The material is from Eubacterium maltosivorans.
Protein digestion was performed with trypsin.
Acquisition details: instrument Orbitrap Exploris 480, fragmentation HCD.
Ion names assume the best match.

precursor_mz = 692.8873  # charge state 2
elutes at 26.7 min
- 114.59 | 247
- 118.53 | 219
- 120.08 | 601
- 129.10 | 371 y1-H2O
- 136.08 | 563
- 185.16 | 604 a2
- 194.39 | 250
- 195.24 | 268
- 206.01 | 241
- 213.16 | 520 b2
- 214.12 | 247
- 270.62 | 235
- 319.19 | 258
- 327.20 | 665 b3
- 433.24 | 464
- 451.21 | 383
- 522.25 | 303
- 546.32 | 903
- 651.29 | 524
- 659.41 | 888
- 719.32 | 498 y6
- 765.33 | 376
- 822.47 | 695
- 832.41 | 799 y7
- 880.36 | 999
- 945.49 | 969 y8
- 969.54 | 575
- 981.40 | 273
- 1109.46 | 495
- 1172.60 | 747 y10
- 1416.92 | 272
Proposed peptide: IVNILLEEQADK (confidence 90%)
Molecular formula: C61H105N15O21
Calculated mass: 1383.7609 Da
Share of listed intensity explained: 33%
Backbone bonds with an ion: 5 of 11
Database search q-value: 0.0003
Protein match: Histidine--tRNA ligase (hisS, A0A4P9C898)
Observed mass: 1383.760 Da
Likely interfering peptide: RYMAENDTQFYIINATK (3+, m/z 693.34): 319.19 is y3, 433.24 is y4, 451.21 is b3, 522.25 is b4, 546.32 is y5, 651.29 is b5, 659.41 is y6, 765.33 is b6, 822.47 is y7, 880.36 is b7, 969.54 is y8